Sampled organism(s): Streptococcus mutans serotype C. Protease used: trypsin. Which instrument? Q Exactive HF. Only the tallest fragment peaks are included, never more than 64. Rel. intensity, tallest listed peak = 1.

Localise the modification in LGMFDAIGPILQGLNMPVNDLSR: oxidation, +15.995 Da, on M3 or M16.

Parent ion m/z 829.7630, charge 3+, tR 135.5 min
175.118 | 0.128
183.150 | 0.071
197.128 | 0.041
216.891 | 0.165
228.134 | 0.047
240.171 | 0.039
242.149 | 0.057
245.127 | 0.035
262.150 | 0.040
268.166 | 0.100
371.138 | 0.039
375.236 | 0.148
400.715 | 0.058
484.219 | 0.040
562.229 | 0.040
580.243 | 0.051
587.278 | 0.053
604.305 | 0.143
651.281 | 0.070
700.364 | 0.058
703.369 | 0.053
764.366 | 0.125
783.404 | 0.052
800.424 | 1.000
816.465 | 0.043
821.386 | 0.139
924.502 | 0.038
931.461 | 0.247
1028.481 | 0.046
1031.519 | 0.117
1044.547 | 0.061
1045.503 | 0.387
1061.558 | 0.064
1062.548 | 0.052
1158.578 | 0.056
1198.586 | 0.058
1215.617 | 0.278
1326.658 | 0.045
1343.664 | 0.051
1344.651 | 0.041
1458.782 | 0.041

M3 carries the modification: LGM(+15.99)FDAIGPILQGLNMPVNDLSR. The modification must be on M3, not on M16, to fit y8 at 931.461, y9 at 1045.503 and y11 at 1215.617.

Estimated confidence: 0.99
Identified fragments:
175.12  y1
197.13  int(PV)
228.13  int(LN)
242.15  int(LQ)
245.13  y2-NH3
262.15  y2
268.17  int(IGP)
375.24  y3
400.72  y7 2+
562.23  b5-H2O
580.24  b5
587.28  y5-NH3
604.31  y5
651.28  b6
700.36  b7-CH4SO
703.37  y6
764.37  b7
783.40  y7-NH3
800.42  y7
821.39  b8
931.46  y8
1028.48  y9-NH3
1031.52  b10
1045.50  y9
1158.58  y10
1198.59  y11-NH3
1215.62  y11
1326.66  y12-NH3
1343.66  y12